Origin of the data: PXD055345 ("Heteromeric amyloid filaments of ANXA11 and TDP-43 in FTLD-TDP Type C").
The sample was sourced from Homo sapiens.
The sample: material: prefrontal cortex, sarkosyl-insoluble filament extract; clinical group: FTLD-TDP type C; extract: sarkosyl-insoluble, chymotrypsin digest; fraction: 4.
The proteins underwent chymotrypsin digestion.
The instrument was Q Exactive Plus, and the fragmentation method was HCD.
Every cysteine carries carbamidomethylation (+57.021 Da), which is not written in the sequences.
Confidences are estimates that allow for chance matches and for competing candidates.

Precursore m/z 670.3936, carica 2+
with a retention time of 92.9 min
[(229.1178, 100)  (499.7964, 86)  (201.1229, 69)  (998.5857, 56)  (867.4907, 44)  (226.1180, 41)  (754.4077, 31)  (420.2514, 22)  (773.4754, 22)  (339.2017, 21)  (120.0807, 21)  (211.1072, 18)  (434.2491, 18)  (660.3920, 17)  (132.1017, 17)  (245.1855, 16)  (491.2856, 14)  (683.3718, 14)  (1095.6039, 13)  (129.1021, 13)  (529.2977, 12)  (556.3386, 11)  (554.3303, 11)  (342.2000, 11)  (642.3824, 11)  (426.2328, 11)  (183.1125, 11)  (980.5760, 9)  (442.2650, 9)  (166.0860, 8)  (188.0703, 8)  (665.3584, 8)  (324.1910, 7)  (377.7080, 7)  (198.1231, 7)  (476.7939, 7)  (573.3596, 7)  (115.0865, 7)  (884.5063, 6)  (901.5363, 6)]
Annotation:
m/z 132.1017: y1 +L
m/z 245.1855: y2 +L
m/z 573.3596: y5 +KEA
m/z 660.3920: y6 +S
m/z 773.4754: y7 +L
m/z 901.5363: y8 +Q
m/z 998.5857: y9 +P
m/z 499.7964: y9^2
m/z 556.3386: y10^2 +L
m/z 229.1178: b2 +EV
m/z 342.2000: b3 +L
m/z 1095.6039: b10
m/z 642.3824: y6-18
m/z 884.5063: y8-17
m/z 442.2650: y8-18^2
m/z 980.5760: y9-18
m/z 491.2856: y9-17^2
m/z 211.1072: b2-18
m/z 324.1910: b3-18
m/z 201.1229: a2
m/z 198.1231: int(PQ-28)
m/z 226.1180: int(PQ)
m/z 339.2017: int(LPQ)
m/z 426.2328: int(PQLS)
m/z 554.3303: int(PQLSK)
m/z 683.3718: int(PQLSKE)
Hits:
* EVLPQLSKEALL | 0.99
Modifications: none
Theoretical neutral mass: 1338.7759 Da
Mass error: -2.4 ppm
Intensity explained: 74%
Backbone bonds with an ion: 8 of 11
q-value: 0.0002
Organism: Homo sapiens
Neutral mass: 1338.773 Da